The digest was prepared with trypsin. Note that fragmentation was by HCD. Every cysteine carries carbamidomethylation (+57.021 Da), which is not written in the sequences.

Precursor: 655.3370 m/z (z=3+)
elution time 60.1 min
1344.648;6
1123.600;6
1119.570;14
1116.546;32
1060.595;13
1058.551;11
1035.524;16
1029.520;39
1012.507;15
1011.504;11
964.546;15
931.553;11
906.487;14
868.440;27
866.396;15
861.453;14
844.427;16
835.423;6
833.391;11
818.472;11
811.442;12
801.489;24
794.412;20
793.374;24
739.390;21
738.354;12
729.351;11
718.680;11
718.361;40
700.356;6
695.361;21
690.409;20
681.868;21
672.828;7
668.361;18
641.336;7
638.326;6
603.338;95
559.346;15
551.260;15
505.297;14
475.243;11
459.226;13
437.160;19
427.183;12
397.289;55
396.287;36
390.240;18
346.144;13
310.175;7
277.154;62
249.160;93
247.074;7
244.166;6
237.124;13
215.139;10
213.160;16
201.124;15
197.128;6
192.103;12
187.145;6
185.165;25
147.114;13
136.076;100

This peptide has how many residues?
It has 16 residues.

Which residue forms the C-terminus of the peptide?
Lysine (K).

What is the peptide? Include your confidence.
YILVMDISPVDN[Deamidated]HRYK (very strong)

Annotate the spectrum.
[(136.076, "Imm-Y"), (147.114, "y1"), (185.165, "int. LV-28"), (197.128, "int. PV"), (201.124, "int. IS"), (213.160, "int. LV"), (247.074, "int. MD"), (249.160, "a2"), (277.154, "b2"), (310.175, "y2"), (346.144, "int. VMD"), (390.240, "b3"), (427.183, "int. PVDN[Deamidated]"), (459.226, "int. LVMD"), (603.338, "y4"), (672.828, "y11(2+)"), (718.361, "y5"), (729.351, "y12-18(2+)"), (738.354, "y12(2+)"), (833.391, "y6"), (835.423, "y14-18(2+)"), (844.427, "y14(2+)"), (1011.504, "y8-18"), (1029.520, "y8"), (1116.546, "y9"), (1344.648, "y11")]

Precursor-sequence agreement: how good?
The expected m/z is 655.3364, making the error +0.9 ppm.

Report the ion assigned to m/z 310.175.
The peak at m/z 310.175 is assigned to y2, which represents the last 2 residues (YK), charge 1+.

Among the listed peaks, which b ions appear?
b2 and b3.